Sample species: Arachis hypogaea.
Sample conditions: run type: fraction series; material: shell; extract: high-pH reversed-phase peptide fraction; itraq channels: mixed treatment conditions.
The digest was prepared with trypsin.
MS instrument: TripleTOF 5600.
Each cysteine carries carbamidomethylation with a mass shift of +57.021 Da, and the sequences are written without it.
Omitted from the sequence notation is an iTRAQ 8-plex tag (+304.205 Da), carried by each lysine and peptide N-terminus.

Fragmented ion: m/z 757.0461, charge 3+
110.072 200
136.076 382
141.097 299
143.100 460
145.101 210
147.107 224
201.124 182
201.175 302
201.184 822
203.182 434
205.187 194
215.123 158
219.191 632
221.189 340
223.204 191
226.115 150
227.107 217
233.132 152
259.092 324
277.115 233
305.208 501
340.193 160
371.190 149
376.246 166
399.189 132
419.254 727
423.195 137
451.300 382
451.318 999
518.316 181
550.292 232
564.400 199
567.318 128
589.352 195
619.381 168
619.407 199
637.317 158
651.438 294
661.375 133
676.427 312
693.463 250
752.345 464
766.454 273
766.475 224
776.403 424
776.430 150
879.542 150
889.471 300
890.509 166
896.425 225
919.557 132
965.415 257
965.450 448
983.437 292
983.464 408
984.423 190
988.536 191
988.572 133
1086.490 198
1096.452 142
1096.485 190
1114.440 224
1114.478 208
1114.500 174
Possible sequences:
  NMSDSGSMFELDSLK 99%
Modified residues: only the fixed ones
Formula: C82[13C]14H157N23[15N]2O33S2
Monoisotopic mass: 2268.1227 Da
Precursor error: -2.8 ppm
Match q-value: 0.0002
Residues whose order the peaks leave open: S5-S7, F9-E10
Fragment annotation: b1 at 419.254; y1 at 451.318; b2 at 550.292; y2 at 564.400; b3 at 637.317; y3 at 651.438; b4 at 752.345; y4 at 766.454; y5 at 879.542; b7-H2O at 965.415; b7 at 983.437; b8-H2O at 1096.485; b8 at 1114.478